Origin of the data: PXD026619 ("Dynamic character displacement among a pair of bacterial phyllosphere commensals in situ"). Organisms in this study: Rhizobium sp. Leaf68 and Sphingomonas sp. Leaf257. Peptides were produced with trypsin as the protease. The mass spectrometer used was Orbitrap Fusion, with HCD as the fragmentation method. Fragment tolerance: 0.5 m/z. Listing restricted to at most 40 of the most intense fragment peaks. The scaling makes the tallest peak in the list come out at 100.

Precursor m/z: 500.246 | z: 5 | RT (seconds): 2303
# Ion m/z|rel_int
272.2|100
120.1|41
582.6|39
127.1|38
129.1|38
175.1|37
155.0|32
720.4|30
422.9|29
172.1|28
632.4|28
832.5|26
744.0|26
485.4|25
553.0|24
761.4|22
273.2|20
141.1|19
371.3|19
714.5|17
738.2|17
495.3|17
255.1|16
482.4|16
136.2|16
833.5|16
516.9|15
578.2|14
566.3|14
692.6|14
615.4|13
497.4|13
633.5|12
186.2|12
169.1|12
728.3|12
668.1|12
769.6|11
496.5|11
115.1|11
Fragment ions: 120.1 [Imm-F] | 155.0 [b2-NH3] | 172.1 [b2] | 175.1 [y1] | 186.2 [y3++] | 255.1 [y2-NH3] | 272.2 [y2] | 371.3 [y3] | 485.4 [y4] | 553.0 [y10++] | 582.6 [b10++] | 632.4 [y5] | 633.5 [y5 isotope] | 668.1 [y12++] | 720.4 [b7] | 744.0 [y19+++] | 761.4 [y6] | 769.6 [b14++] | 832.5 [y7]
Match: GNPASHRQWETESGKAEFNVPR
Match confidence: 0.99
Molecular formula: C107H161N35O35 | Matched intensity: 59% | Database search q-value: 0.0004 | Stretches of unproven order: G1-N2, A4-R7, Q8-E10, T11-E12, S13-G14